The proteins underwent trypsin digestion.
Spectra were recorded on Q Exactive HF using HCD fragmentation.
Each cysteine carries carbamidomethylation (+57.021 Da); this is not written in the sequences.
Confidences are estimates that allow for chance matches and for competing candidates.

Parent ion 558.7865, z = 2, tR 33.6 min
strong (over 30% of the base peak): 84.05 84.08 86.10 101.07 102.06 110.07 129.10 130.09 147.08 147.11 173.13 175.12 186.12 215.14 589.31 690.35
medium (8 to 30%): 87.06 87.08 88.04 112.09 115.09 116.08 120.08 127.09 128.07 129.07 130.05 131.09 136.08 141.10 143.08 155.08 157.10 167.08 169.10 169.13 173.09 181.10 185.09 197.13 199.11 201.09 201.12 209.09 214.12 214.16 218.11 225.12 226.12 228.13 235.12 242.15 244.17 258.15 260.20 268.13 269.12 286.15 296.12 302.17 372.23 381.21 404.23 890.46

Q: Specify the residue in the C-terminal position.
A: That is arginine (R).

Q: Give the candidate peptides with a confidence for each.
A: EPSLTGQSAAR, high

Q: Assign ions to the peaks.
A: {"Imm-E-H2O": 84.05, "Imm-L/I": 86.10, "Imm-Q": 101.07, "a1": 102.06, "Imm-R-NH3": 112.09, "y1": 175.12, "a2": 199.11, "b2-H2O": 209.09, "b3-H2O": 296.12, "internal SLT": 302.17, "y4": 404.23, "y6": 589.31, "y7": 690.35, "y9": 890.46}

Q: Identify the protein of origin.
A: Calcium-transporting ATPase (mca-3, B7CED8, Caenorhabditis elegans), residues 1128 to 1138.

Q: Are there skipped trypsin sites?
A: No, none.

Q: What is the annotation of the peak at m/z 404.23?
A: m/z 404.23 represents y4, namely the last 4 residues (SAAR), charge 1+.